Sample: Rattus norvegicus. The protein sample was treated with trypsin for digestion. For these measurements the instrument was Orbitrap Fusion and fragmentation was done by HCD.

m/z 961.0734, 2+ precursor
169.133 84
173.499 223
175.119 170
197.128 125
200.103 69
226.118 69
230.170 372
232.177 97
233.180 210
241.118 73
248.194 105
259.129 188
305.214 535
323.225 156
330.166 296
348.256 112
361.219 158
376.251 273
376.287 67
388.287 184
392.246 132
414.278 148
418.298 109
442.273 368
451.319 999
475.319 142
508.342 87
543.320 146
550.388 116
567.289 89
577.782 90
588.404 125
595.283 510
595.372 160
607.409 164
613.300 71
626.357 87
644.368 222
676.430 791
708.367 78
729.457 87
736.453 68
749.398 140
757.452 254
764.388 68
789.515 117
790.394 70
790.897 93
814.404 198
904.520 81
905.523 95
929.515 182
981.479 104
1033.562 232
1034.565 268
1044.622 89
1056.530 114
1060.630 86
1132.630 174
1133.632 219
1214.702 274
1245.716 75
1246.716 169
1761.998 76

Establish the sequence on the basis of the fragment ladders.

Precursor at m/z 961.0734 and 2+, hence neutral mass 1920.132 Da.

y ladder as read from the C-terminus, with water plus a proton (19.018) as the base:
y1 451.319: +432.301 = K(+304.21)
y3 676.430: +225.111 = possibly P + Q
y4 789.515: +113.085 = L/I
MH+ exceeds the last y ion by 1131.62, corresponding to a gap (residues unknown)

The b ions, taken from the N-terminus, build up from a proton (1.007):
b1 442.273: +441.266 = H with the terminal +304.21
b2 543.320: +101.047 = T
b3 644.368: +101.048 = T
b4 757.452: +113.084 = L/I
b5 904.520: +147.068 = F
b6 1033.562: +129.042 = E
b7 1132.630: +99.068 = V
b8 1245.716: +113.086 = L/I
Remainder from the last b ion to MH+ minus water: 657.41 = a gap (residues unknown)

These steps get as far as (+304.21)-HTTLFEVL[225.111 Da]K(+304.21), leaving the gaps open. Read L as L or I.

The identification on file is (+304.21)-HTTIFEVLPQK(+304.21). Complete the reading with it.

225.111 = PQ (calculated 225.111)
The peptide's calculated mass is 1920.133 Da.

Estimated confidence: firm
Fragment matches: 451.319 y1; 676.430 y3; 789.515 y4; 442.273 b1; 543.320 b2; 644.368 b3; 757.452 b4; 904.520 b5; 1033.562 b6; 1132.630 b7; 1245.716 b8; 626.357 b3-H2O; 414.278 a1; 729.457 a4; 305.214 intact tag; 1034.565 b6+i; 1133.632 b7+i